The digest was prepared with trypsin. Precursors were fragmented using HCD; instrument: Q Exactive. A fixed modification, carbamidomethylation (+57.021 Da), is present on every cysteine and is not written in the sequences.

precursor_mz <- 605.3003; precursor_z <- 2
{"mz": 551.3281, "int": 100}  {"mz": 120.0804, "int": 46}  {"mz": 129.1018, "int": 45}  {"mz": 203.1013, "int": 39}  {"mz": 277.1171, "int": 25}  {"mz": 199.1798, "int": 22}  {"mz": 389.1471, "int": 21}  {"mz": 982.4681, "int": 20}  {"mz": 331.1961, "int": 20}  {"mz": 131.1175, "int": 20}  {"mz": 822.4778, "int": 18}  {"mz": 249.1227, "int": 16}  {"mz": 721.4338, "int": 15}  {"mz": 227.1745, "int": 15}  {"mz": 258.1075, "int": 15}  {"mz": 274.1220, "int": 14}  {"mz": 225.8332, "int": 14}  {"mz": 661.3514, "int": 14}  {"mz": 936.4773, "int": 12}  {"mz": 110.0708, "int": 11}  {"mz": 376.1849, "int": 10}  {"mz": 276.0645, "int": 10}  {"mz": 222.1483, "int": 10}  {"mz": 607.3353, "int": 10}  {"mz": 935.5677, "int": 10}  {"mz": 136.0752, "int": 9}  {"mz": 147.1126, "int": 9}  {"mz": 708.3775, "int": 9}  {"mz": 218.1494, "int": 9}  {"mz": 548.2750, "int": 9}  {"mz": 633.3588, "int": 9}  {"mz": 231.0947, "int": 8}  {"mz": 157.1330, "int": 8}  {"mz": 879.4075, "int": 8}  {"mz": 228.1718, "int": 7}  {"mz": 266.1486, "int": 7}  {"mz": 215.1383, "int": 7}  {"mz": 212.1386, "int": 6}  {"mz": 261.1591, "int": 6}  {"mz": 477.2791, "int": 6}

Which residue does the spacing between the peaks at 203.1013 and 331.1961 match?
The difference is 128.0948, which corresponds to lysine (K), residue mass 128.0950.

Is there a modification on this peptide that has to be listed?
No.

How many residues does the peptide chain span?
A total of 10 residues.

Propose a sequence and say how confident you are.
{"LCDLFMVKPS": "high"}

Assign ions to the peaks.
ion	m/z
y2	203.1013
y3	331.1961
y6	708.3775
y8	936.4773
b2	274.1220
b3	389.1471
b7	879.4075
int DLF	376.1849
imm F	120.0804